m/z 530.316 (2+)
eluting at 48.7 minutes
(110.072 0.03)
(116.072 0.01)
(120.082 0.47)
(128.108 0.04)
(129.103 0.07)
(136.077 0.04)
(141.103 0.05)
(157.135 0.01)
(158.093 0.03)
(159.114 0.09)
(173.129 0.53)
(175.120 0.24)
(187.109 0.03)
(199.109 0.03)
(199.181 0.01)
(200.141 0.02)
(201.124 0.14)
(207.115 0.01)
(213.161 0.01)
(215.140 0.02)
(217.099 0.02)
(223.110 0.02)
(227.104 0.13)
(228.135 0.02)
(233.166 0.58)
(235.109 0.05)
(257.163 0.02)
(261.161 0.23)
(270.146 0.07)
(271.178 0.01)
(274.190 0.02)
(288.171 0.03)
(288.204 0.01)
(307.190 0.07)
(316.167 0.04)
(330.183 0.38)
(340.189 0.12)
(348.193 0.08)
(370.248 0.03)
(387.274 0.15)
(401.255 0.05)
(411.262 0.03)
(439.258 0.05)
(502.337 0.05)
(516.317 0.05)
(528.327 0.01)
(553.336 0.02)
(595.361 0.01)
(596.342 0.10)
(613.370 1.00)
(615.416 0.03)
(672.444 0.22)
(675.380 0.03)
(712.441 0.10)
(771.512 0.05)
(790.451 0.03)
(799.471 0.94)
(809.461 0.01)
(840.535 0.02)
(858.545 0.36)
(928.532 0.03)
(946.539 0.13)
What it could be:
  IFSVPEIVR - 99%
PTMs: none; Calculated mass: 1058.6124 Da; Cleavages seen: 8 of 8; Source protein: Exocyst complex component 3 (EXOC3, O60645); Neutral mass: 1058.617 Da
Ions assigned: {"613.370": "y5", "799.471": "y7", "233.166": "a2", "120.082": "F immonium", "330.183": "b3-H2O", "175.120": "y1", "261.161": "b2", "387.274": "y3", "946.539": "y8", "227.104": "internal PE", "340.189": "internal PEI", "596.342": "y5-NH3", "712.441": "y6", "159.114": "internal SV-CO", "348.193": "b3", "307.190": "y5²⁺", "439.258": "internal VPEI", "516.317": "y4", "235.109": "internal FS", "199.109": "internal PE-CO", "158.093": "y1-NH3", "187.109": "internal SV", "370.248": "y3-NH3", "928.532": "y8-H2O", "217.099": "internal FS-H2O", "257.163": "y2-NH3", "274.190": "y2", "213.161": "internal IV", "595.361": "y5-H2O", "207.115": "internal FS-CO"}

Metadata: Biological source: Homo sapiens. Fragmentation was done with HCD.